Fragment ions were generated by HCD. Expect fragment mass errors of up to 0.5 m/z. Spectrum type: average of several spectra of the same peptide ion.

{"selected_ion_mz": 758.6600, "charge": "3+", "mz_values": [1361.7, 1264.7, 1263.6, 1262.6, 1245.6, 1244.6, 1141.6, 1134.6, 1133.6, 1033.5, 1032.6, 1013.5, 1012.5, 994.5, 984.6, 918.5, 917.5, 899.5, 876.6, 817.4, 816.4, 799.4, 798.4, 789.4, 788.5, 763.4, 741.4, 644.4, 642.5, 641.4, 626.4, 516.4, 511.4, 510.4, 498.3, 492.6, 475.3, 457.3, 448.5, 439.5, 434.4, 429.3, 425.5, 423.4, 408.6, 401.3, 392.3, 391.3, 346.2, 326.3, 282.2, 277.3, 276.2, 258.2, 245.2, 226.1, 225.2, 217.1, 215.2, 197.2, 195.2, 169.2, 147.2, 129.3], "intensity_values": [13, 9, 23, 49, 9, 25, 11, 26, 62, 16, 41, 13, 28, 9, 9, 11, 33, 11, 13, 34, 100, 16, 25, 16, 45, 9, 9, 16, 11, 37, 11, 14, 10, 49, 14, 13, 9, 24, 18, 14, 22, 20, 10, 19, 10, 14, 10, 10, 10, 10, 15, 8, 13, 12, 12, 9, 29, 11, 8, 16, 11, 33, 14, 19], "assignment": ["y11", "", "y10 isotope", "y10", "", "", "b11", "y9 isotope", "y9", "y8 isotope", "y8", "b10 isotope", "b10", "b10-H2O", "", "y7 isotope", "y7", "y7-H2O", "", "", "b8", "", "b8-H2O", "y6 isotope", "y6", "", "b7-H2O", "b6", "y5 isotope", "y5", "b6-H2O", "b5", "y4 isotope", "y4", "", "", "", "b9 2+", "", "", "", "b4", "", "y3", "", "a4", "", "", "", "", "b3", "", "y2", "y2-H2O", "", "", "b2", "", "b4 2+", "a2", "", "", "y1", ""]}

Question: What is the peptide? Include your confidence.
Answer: SHGFSQDGPVETDEFMSFEK
Estimated confidence: 99%

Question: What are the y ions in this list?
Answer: y1, y2, y3, y4, y5, y6, y7, y8, y9, y10 and y11.

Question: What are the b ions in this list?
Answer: b2, b3, b4, b5, b6, b8, b9, b10 and b11.